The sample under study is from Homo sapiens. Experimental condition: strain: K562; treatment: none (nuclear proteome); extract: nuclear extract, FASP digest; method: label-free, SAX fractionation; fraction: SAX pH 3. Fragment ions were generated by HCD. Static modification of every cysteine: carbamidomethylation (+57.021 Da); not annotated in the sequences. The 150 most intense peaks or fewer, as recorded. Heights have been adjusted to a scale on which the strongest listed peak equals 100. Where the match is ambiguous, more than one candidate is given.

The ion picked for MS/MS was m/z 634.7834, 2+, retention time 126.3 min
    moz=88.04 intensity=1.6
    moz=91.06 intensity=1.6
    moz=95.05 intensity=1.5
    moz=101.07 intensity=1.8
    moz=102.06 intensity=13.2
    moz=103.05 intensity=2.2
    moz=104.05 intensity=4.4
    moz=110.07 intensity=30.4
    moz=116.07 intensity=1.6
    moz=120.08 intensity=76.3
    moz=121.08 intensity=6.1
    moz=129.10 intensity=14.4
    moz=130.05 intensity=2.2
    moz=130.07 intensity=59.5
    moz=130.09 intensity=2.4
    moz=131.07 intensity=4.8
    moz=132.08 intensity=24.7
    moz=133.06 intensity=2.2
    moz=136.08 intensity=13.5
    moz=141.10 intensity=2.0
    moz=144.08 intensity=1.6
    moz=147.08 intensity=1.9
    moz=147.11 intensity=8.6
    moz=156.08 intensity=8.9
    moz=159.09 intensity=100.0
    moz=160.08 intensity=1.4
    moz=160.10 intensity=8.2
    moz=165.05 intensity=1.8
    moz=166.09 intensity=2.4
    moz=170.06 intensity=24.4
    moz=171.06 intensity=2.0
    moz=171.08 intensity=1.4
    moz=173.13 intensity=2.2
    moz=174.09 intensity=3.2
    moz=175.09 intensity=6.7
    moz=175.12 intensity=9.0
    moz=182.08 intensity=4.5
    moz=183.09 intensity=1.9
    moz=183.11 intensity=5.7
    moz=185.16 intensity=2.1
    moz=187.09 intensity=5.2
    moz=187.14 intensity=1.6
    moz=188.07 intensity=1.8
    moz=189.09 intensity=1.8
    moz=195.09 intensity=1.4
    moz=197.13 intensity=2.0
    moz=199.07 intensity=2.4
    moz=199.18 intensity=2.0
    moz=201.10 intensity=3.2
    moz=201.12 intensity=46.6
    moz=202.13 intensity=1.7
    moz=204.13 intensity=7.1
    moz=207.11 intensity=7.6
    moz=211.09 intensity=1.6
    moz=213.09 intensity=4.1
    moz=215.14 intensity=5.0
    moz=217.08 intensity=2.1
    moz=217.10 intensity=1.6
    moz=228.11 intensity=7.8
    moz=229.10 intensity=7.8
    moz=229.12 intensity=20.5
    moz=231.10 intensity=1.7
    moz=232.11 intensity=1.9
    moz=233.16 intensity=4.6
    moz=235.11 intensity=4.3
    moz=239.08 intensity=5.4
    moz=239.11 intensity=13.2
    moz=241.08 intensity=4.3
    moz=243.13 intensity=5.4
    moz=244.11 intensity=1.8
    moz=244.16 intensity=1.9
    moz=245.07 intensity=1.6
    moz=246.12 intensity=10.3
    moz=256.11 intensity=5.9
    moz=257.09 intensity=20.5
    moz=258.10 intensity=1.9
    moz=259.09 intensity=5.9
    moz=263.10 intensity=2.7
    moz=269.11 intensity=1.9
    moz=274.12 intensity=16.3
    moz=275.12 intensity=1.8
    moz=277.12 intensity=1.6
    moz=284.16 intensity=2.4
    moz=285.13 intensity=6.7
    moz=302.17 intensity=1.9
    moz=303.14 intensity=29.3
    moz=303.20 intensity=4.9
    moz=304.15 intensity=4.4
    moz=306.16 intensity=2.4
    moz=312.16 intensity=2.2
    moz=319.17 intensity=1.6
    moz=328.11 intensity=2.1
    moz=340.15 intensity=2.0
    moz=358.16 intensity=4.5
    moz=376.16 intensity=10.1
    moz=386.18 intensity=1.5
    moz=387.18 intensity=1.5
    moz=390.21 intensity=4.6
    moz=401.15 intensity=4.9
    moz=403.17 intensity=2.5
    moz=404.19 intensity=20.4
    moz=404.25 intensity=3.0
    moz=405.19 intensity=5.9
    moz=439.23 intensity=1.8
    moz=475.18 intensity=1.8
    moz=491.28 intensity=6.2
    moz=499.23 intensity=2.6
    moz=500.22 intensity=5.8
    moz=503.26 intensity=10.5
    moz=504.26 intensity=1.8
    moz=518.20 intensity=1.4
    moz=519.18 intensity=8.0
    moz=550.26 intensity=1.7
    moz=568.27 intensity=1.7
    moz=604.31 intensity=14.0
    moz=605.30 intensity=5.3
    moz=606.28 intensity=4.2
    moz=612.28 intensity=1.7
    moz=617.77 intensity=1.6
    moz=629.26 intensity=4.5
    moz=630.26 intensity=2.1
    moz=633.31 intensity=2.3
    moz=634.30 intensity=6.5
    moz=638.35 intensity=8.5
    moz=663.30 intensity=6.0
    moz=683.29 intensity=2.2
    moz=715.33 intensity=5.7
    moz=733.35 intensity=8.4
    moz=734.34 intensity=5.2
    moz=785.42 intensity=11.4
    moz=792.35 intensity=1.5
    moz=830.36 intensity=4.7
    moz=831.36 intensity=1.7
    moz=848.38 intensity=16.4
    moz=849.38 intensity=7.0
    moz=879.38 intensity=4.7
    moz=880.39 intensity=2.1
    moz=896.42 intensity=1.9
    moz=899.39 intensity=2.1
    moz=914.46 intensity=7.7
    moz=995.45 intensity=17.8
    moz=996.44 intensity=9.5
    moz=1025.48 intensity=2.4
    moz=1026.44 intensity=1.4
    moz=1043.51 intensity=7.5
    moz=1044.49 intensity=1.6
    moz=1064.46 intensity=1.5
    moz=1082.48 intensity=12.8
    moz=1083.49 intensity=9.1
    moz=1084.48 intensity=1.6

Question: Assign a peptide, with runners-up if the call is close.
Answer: WSFDETVTHF [99%]

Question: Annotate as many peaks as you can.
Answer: 166.09 y1 +F, 303.14 y2 +H, 404.19 y3 +T, 503.26 y4 +V, 604.31 y5 +T, 733.35 y6 +E, 848.38 y7 +D, 995.45 y8 +F, 1082.48 y9 +S, 274.12 b2 +WS, 285.13 y2-H2O, 386.18 y3-H2O, 715.33 y6-H2O, 830.36 y7-H2O, 1064.46 y9-H2O, 256.11 b2-H2O, 403.17 b3-H2O, 246.12 a2, 173.13 int(TV-CO), 183.11 int(TV-H2O), 201.12 int(TV), 207.11 int(SF-CO), 213.09 int(ET-H2O), 217.08 int(DE-CO), 217.10 int(SF-H2O), 231.10 int(ET), 235.11 int(SF), 239.11 int(TH), 245.07 int(DE), 263.10 int(FD), 284.16 int(TVT-H2O), 302.17 int(TVT), 439.23 int(TVTH), 88.04 immonium D, 102.06 immonium E, 110.07 immonium H, 120.08 immonium F, 159.09 immonium W, 121.08 immonium F 13C, 160.10 immonium W 13C, 202.13 int(TV) 13C, 275.12 b2 13C, 304.15 y2 13C, 405.19 y3 13C, 504.26 y4 13C, 831.36 y7-H2O 13C, 849.38 y7 13C, 996.44 y8 13C, 1083.49 y9 13C

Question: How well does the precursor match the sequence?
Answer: A theoretical m/z of 634.7828 puts the error at +1.0 ppm.

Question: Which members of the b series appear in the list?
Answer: b2.